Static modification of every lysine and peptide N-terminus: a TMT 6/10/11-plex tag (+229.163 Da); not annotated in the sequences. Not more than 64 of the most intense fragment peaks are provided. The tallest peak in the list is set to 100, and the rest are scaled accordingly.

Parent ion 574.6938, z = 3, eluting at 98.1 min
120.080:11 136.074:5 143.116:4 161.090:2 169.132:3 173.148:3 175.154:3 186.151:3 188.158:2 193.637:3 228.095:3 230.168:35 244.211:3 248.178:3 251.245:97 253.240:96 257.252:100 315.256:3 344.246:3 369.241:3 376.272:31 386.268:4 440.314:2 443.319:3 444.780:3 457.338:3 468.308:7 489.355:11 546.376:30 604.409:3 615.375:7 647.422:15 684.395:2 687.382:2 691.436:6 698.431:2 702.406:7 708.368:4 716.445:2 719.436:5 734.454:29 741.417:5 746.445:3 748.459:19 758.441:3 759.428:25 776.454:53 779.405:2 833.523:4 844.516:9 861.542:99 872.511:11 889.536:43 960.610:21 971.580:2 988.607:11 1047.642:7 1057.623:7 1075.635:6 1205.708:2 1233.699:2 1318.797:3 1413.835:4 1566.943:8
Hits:
#1 RVFSGLVSTGLK (99%)
PTMs: only the fixed ones | Theoretical neutral mass: 1721.0605 Da | Mass error: -0.6 ppm | Bond coverage: 9 of 11 | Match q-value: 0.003 | Precursor neutral mass: 1721.060 Da | Termini: one end was not made by the enzyme
What each peak is: 120.080 imm(F) | 193.637 b1 2+ | 230.168 cleaved tag | 376.272 y1 | 386.268 b1 | 457.338 a2 | 468.308 b2-NH3 | 489.355 y2 | 546.376 y3 | 604.409 a3 | 615.375 b3-NH3 | 647.422 y4 | 691.436 a4 | 702.406 b4-NH3 | 716.445 y5-H2O | 719.436 b4 | 734.454 y5 | 748.459 a5 | 758.441 b5-H2O | 759.428 b5-NH3 | 776.454 b5 | 833.523 y6 | 861.542 a6 | 872.511 b6-NH3 | 889.536 b6 | 960.610 a7 | 971.580 b7-NH3 | 988.607 b7 | 1047.642 a8 | 1057.623 b8-H2O | 1075.635 b8 | 1205.708 a10 | 1233.699 b10

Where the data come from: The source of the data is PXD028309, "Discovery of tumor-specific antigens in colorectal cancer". Sample from Homo sapiens. Sample conditions: material: cells; strain: RKO; clinical group: colorectal carcinoma; extract: MHC class I immunoprecipitation (W6/32); tmt channels: four technical replicates of one cell line (126-129). Protease for the digest: trypsin. Note that the instrument was Orbitrap Exploris 480.